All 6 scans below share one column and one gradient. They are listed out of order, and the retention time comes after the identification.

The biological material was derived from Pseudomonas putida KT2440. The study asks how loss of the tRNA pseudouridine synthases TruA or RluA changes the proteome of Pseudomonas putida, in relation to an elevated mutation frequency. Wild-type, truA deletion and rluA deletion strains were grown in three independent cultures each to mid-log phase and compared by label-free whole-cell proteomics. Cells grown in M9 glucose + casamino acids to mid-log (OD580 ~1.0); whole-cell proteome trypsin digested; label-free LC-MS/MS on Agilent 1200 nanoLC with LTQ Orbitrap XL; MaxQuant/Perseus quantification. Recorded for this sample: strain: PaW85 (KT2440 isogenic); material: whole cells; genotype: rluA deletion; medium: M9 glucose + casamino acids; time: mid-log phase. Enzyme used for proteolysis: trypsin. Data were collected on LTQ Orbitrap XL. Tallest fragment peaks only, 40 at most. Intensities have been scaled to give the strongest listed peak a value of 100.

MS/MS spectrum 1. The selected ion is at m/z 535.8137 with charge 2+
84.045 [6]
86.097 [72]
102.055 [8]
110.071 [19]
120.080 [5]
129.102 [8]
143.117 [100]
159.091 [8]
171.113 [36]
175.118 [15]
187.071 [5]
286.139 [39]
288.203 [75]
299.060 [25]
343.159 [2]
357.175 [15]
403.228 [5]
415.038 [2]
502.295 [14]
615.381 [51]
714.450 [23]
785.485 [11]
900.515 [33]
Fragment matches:
86.097 → immonium L/I
143.117 → a2
171.113 → b2
175.118 → y1
187.071 → int DA
286.139 → b3
288.203 → y2
357.175 → b4
403.228 → y3
502.295 → y4
615.381 → y5
714.450 → y6
785.485 → y7
900.515 → y8
Top candidate: GIDAVLVDIR (99%)
Eluted at 169.1 min

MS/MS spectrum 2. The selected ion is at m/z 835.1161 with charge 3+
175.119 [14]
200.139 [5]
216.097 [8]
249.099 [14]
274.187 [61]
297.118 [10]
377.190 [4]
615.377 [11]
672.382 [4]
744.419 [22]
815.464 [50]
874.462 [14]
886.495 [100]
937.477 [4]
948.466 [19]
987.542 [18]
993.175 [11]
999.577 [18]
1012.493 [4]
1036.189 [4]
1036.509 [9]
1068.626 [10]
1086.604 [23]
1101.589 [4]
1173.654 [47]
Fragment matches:
175.119 → y1
216.097 → int NT
249.099 → b2
274.187 → y2
377.190 → b3
615.377 → y5
672.382 → b6
744.419 → y6
815.464 → y7
874.462 → b8
886.495 → y8
987.542 → b9
999.577 → y9
1068.626 → y10-H2O
1086.604 → y10
1101.589 → b10
1173.654 → y11
Top candidate: [Gln->pyro-Glu]-QHKPVVMALNTQSSIAAELIDVR (99%)
Eluted at 198.2 min

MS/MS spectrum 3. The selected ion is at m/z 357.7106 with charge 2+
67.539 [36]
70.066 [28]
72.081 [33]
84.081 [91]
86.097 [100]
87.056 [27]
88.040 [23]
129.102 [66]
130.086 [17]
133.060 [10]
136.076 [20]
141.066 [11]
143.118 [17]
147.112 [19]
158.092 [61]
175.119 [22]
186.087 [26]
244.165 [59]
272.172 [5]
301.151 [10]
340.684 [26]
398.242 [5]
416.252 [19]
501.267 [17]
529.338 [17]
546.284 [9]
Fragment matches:
70.066 → immonium P
84.081 → immonium K-NH3
86.097 → immonium L/I
87.056 → a1
129.102 → y1-H2O
130.086 → y1-NH3
147.112 → y1
158.092 → a2
186.087 → b2
244.165 → y2
398.242 → y4-H2O
416.252 → y4
529.338 → y5
Top candidate: NALATPK (95%)
Eluted at 36.8 min

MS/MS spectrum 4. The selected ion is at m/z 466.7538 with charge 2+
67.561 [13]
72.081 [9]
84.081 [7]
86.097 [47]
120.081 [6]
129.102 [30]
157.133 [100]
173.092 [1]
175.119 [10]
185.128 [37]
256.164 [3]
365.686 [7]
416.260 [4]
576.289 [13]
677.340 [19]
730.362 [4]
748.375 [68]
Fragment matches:
86.097 → immonium L/I
157.133 → a2
173.092 → int AT
175.119 → y1
185.128 → b2
256.164 → b3
365.686 → y6-H2O 2+
416.260 → y3
576.289 → y4
677.340 → y5
730.362 → y6-H2O
748.375 → y6
Top candidate: AIATC[Carbamidomethyl]IQR (99%)
Eluted at 55.1 min

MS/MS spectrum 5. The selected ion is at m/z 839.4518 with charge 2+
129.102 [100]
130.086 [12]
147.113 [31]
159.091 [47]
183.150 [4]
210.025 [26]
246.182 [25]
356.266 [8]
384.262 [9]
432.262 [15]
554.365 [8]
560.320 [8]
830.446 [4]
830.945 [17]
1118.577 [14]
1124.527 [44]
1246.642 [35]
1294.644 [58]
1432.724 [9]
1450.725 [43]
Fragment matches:
129.102 → y1-H2O
130.086 → y1-NH3
147.113 → y1
159.091 → immonium W
246.182 → y2
356.266 → a4
384.262 → b4
432.262 → y3
554.365 → b6
560.320 → y4
830.446 → parent-H2O 2+
830.945 → parent-NH3 2+
1118.577 → b11
1124.527 → y9
1246.642 → b12
1294.644 → y11
1432.724 → b13
1450.725 → y13
Top candidate: KVGVGLGTNYEQWVK (99%)
Eluted at 143.0 min

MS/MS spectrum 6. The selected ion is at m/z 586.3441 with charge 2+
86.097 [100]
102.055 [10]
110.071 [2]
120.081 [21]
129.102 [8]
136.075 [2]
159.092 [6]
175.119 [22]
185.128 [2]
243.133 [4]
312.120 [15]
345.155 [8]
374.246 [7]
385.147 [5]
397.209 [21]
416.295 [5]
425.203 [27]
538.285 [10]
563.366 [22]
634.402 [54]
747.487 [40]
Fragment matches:
86.097 → immonium L/I
102.055 → immonium E
120.081 → immonium F
175.119 → y1
185.128 → int LA
243.133 → int EI
312.120 → b3
374.246 → y6 2+
397.209 → a4
416.295 → y3
425.203 → b4
538.285 → b5
563.366 → y4
634.402 → y5
747.487 → y6
Top candidate: [Gln->pyro-Glu]-QAEILAFIKR (99%)
Eluted at 209.1 min